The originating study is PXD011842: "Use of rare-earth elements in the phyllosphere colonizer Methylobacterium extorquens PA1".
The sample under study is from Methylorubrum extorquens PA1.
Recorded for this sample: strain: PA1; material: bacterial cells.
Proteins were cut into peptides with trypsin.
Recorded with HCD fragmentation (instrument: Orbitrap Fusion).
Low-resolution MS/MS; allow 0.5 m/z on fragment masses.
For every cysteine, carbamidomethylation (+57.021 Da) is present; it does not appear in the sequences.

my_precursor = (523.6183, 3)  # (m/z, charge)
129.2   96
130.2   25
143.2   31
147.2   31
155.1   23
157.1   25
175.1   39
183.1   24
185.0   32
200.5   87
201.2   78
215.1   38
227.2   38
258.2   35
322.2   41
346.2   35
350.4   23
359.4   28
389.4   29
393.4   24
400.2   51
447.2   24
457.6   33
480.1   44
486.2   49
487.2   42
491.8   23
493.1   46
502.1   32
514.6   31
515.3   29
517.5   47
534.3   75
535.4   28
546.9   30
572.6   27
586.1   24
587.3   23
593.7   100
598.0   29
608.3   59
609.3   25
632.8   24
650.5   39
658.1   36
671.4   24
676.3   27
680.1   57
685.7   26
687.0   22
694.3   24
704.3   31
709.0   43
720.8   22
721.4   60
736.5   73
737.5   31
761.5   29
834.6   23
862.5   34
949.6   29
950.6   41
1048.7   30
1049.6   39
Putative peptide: GAAAIHVSTGGLSTAQK (very strong)
Modified residues: none
Elemental formula: C66H113N21O23
Theoretical neutral mass: 1567.8318 Da
Precursor error: +0.8 ppm
Matched intensity: 26%
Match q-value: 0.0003
Neutral mass: 1567.833 Da
Stretches of unproven order: G1-A2, A4-I5, G11-L12, A15-Q16
Peak annotations: 593.7 is y12^2; 129.2 is b2; 534.3 is y5; 346.2 is y3; 862.5 is y9; 457.6 is y14^3; 147.2 is y1; 704.3 is y7; 1048.7 is y11; 761.5 is y8; 949.6 is y10; 535.4 is y5 iso1; 685.7 is y14^2; 447.2 is y4; 720.8 is y15^2